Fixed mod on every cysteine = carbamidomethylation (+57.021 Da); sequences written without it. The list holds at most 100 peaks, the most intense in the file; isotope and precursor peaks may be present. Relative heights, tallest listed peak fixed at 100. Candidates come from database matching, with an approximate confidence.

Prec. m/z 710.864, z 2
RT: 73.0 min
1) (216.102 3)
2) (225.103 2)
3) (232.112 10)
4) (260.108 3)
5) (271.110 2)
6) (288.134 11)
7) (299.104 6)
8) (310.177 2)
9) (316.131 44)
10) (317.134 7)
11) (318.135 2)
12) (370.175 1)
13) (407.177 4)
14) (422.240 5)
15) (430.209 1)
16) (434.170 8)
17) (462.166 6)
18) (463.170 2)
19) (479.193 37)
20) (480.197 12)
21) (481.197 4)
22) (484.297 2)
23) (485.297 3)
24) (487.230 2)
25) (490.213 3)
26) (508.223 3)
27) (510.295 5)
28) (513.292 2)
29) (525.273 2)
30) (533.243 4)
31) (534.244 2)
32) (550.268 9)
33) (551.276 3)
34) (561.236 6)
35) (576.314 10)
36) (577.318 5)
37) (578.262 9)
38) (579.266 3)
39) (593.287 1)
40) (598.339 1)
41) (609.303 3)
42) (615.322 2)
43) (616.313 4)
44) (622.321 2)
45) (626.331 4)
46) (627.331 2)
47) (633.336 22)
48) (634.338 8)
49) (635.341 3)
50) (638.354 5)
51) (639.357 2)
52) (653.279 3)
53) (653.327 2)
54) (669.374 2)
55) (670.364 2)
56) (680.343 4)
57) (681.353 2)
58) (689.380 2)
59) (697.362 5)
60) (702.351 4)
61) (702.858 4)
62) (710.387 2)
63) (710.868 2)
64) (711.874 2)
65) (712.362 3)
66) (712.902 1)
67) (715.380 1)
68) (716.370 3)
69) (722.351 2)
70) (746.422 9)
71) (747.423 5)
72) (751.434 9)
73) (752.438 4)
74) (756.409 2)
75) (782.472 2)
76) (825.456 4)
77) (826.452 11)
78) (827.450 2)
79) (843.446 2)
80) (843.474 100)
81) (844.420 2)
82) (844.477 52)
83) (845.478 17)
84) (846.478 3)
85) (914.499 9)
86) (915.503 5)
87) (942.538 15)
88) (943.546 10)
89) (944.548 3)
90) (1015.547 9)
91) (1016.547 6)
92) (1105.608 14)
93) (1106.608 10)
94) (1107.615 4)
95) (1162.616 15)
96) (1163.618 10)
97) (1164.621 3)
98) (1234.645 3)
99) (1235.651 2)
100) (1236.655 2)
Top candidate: WEYVPLGPFNAK - firm
PTMs: none
Formula: C70H97N15O17
Calculated monoisotopic mass: 1419.7187 Da
Matched intensity: 69%
Bonds covered: 7 of 11
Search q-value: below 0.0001
Precursor neutral mass: 1419.713 Da
Stretches of unproven order: P8-K12
Ion assignments: y8 843.474, y8 M+1 844.477, b2 316.131, b3 479.193, y6 633.336, y8 M+2 845.478, y9 942.538, y10 1105.608, b3 M+1 480.197, a2 288.134, y8-NH3 826.452, y5 576.314, y10 M+1 1106.608, y9 M+1 943.546, b4 578.262, a4 550.268, y7 746.422, y6 M+1 634.338, b2 M+1 317.134, y8++ 422.240, y5 M+1 577.318, y7 M+1 747.423, internal PLGPFN 626.331, p-NH3++ 702.351, y10 M+2 1107.615, p-NH3++ M+1 702.858, y6-NH3 616.313, b3 M+2 481.197, y8 M+3 846.478, y9 M+2 944.548, y11 1234.645, a4 M+1 551.276, y6 M+2 635.341, b4 M+1 579.266, y8-NH3 M+1 827.450, y11 M+1 1235.651, b2 M+2 318.135, p++ 710.868, internal PLGPFN M+1 627.331, y11 M+2 1236.655, internal PFNA 430.209
Probably mixed in: CVFTYIQSLYK, charge 2, m/z 711.36; its peaks: b2 260.108, y2 310.177, b3 407.177, b4 508.223, y4 510.295, y5 638.354, y6 751.434, y7 914.499, y8 1015.547, y9 1162.616

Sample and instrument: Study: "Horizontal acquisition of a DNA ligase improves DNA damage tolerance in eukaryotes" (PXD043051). organism=Adineta vaga. Experimental condition: material: whole animal soluble protein extract. Proteolysis was carried out with trypsin. The experiment used timsTOF Pro as its mass spectrometer.